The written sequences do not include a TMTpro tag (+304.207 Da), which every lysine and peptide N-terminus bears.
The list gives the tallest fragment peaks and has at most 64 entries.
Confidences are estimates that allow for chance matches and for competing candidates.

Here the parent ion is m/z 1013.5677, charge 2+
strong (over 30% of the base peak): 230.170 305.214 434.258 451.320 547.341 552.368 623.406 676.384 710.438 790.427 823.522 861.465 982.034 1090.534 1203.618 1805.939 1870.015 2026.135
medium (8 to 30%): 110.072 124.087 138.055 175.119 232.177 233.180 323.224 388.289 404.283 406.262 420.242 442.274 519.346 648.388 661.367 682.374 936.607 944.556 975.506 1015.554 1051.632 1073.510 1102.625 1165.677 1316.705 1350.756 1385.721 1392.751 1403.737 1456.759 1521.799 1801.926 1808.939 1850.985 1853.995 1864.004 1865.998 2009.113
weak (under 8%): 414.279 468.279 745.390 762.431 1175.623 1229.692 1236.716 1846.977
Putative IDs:
1) ELENANDLLSATK (prob. 99%)
Theoretical neutral mass: 2025.1239 Da | Precursor mass error: -1.5 ppm | Explained intensity: 65% | Organism: Homo sapiens | Order taken from the database: none
Marked peaks: {"305.214": "tag ion", "406.262": "a(1)+", "434.258": "b(1)+", "451.320": "y(1)+", "519.346": "a(2)+", "547.341": "b(2)+", "552.368": "y(2)+", "623.406": "y(3)+", "648.388": "a(3)+", "676.384": "b(3)+", "710.438": "y(4)+", "762.431": "a(4)+", "790.427": "b(4)+", "823.522": "y(5)+", "861.465": "b(5)+", "936.607": "y(6)+", "975.506": "b(6)+", "1051.632": "y(7)+", "1073.510": "b(7)-NH3+", "1090.534": "b(7)+", "1165.677": "y(8)+", "1175.623": "a(8)+", "1203.618": "b(8)+", "1236.716": "y(9)+", "1316.705": "b(9)+", "1350.756": "y(10)+", "1385.721": "b(10)-H2O+", "1403.737": "b(10)+", "1456.759": "b(11)-H2O+", "2026.135": "prec+"}

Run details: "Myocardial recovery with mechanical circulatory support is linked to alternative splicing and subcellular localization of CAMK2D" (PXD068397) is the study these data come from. The material is from Homo sapiens. The proteins underwent trypsin digestion. The mass spectrometer was Q Exactive HF-X. Note that fragments of known charge are reported as if singly charged.